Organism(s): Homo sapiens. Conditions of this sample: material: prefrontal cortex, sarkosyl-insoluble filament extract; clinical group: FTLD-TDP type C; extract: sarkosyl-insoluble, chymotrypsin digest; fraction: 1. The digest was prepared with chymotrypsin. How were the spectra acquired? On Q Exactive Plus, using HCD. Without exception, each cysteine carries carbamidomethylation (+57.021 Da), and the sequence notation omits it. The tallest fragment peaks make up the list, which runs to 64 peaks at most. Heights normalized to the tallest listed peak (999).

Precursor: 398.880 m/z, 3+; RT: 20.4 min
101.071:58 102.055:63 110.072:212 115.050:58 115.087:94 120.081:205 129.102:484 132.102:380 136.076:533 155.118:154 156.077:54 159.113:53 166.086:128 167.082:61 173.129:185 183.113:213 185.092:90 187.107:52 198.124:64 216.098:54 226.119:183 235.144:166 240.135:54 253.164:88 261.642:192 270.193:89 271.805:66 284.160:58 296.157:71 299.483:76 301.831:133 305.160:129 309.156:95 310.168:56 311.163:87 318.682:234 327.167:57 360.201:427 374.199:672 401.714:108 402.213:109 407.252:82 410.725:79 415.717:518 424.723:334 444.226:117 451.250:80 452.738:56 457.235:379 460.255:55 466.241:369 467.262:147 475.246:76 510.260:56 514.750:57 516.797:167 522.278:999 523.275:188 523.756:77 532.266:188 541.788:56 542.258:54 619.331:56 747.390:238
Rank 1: LRHDPQTTNL
Conf.: almost certain, 99%
Competing matches: nothing close
Formula: C50H83N17O17 | Intensity explained: 48% | Organism: Homo sapiens | Measured neutral mass: 1193.618 Da
Peaks accounted for: 522.28 -> b4; 374.20 -> b6++; 415.72 -> b7-H2O++; 132.10 -> y1; 466.24 -> b8-H2O++; 424.72 -> b7++; 747.39 -> b6; 110.07 -> H immonium; 261.64 -> b4++; 532.27 -> b9++; 226.12 -> internal-PQ; 309.16 -> internal-PQT-H2O; 270.19 -> b2; 253.16 -> b2-NH3; 407.25 -> b3; 523.76 -> b9-NH3++; 475.25 -> b8++; 198.12 -> internal-PQ-CO; 101.07 -> Q immonium; 327.17 -> internal-PQT; 619.33 -> b5; 310.17 -> b5++; 542.26 -> internal-PQTTN; 216.10 -> internal-TN